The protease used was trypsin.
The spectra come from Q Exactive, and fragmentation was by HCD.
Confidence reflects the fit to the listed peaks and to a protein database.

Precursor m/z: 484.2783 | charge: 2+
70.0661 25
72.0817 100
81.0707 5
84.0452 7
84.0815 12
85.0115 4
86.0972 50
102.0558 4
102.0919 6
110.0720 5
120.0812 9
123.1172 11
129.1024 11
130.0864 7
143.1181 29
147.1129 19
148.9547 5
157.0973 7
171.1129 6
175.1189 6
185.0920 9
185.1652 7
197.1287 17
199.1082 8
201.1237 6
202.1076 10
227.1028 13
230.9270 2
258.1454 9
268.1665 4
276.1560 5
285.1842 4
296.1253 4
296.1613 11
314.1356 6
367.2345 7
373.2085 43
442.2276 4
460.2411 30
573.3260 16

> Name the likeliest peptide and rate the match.
* [Gln->pyro-Glu]-QLAVISPEK, secure

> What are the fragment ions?
P immonium at 70.07 | V immonium at 72.08 | a1 at 84.05 | K-NH3 immonium at 84.08 | L/I immonium at 86.10 | E immonium at 102.06 | y1-H2O at 129.10 | y1-NH3 at 130.09 | int AV-CO at 143.12 | y1 at 147.11 | int SP-CO at 157.10 | int AV at 171.11 | int SP at 185.09 | a2 at 197.13 | int PE-CO at 199.11 | int IS at 201.12 | int PE at 227.10 | y2-H2O at 258.15 | a3 at 268.17 | y2 at 276.16 | int SPE-H2O at 296.13 | b3 at 296.16 | int SPE at 314.14 | y3 at 373.21 | y4-H2O at 442.23 | y4 at 460.24 | y5 at 573.33

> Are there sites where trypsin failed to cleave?
There are none.

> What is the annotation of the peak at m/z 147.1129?
At m/z 147.1129: y1, corresponding to the last residue (K), charge 1+.

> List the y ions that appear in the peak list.
y1, y2, y3, y4 and y5.

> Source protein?
Zinc finger RNA-binding protein (ZFR, Q96KR1), residues 831 to 839.